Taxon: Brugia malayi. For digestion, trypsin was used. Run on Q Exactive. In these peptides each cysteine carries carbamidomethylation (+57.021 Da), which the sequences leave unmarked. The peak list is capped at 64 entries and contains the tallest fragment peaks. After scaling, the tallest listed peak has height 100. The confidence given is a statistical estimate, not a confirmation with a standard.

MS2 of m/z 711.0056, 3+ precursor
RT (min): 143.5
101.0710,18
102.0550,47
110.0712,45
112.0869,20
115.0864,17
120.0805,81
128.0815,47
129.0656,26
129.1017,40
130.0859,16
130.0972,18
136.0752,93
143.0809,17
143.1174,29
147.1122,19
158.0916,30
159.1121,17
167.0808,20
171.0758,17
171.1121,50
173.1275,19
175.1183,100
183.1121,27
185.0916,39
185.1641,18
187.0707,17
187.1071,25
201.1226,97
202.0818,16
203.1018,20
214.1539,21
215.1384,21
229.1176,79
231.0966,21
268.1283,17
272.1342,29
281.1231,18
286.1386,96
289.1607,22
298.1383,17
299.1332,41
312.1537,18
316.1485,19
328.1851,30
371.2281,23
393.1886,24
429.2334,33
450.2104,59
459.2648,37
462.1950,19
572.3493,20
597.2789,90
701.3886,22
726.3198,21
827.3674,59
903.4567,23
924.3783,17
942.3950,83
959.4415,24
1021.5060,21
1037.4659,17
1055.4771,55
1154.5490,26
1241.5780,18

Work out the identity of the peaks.
| m/z | ion |
|---|---|
| 175.1183 | y1 +R |
| 393.1886 | y3 +SM |
| 450.2104 | y4 +G |
| 597.2789 | y5 +F |
| 726.3198 | y6 +E |
| 827.3674 | y7 +T |
| 942.3950 | y8 +D |
| 1055.4771 | y9 +L |
| 1154.5490 | y10 +V |
| 1241.5780 | y11 +S |
| 229.1176 | b2 +ID |
| 328.1851 | b3 +V |
| 429.2334 | b4 +T |
| 158.0916 | y1-NH3 |
| 924.3783 | y8-H2O |
| 1037.4659 | y9-H2O |
| 959.4415 | b9-H2O |
| 201.1226 | a2 |
| 159.1121 | int. SV-CO |
| 167.0808 | int. PS-H2O |
| 185.0916 | int. PS |
| 187.1071 | int. SV |
| 202.0818 | int. SN |
| 203.1018 | int. TE-CO |
| 231.0966 | int. TE |
| 268.1283 | int. TPS-H2O |
| 281.1231 | int. PSN-H2O |
| 286.1386 | int. TPS |
| 298.1383 | int. DVT-H2O |
| 299.1332 | int. PSN |
| 316.1485 | int. DVT |
| 462.1950 | int. PSNY |
| 102.0550 | E immonium |
| 112.0869 | R-NH3 immonium |
| 120.0805 | F immonium |
| 136.0752 | Y immonium |

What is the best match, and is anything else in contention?
IDVTPSNYSVLDTEFGSMR
Confidence: 0.99

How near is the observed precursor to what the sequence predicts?
The m/z calculates to 711.0053, so the error is +0.5 ppm.

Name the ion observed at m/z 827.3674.
Ion y7 is the peak at m/z 827.3674: the last 7 residues (TEFGSMR), charge 1+.

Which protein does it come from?
p27 (Q17173), residues 8 to 26; the same sequence is also encoded elsewhere (other genes: 1).